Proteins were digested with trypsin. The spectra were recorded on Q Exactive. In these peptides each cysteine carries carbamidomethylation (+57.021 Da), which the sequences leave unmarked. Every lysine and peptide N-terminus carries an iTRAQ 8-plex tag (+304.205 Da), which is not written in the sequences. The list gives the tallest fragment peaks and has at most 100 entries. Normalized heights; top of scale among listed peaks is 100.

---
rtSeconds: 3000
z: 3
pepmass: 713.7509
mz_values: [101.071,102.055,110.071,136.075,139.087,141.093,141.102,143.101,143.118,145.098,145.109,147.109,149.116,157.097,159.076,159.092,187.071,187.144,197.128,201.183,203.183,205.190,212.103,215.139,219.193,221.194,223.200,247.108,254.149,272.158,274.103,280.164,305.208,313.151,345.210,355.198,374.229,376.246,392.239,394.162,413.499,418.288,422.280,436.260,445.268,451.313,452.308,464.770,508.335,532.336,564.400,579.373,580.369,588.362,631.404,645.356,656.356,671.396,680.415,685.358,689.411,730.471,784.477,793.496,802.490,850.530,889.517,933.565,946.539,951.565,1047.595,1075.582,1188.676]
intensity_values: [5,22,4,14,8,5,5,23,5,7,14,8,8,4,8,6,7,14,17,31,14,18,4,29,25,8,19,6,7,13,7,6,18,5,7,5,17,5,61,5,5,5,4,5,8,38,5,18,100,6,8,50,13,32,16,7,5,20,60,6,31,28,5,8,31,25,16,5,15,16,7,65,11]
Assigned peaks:
  102.06 imm. E
  159.08 TG internal
  187.07 GE internal
  187.14 TL-CO internal
  197.13 PV internal
  215.14 TL internal
  254.15 ITG-H2O internal
  272.16 ITG internal
  274.10 SGE internal
  305.21 cleaved tag
  392.24 b1
  451.31 y1
  508.34 y2
  579.37 y3
  588.36 b3
  671.40 b4-H2O
  680.42 y4
  689.41 b4
  784.48 b5-H2O
  793.50 y5
  802.49 b5
  850.53 y6
  889.52 b6
  933.57 y7-H2O
  946.54 b7
  951.57 y7
  1075.58 b8
  1188.68 b9
Best match: SPVTLSGEITGLTAGK
Probability correct: 99%
Mods: only the fixed ones
Formula: C80[13C]14H163N23[15N]2O30
Monoisotopic mass: 2138.2408 Da
Error: -4.6 ppm
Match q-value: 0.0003
Source protein: Superoxide dismutase [Cu-Zn] (sod1, D5LGN8)
Organism: Ctenopharyngodon idella
Measured neutral mass: 2138.231 Da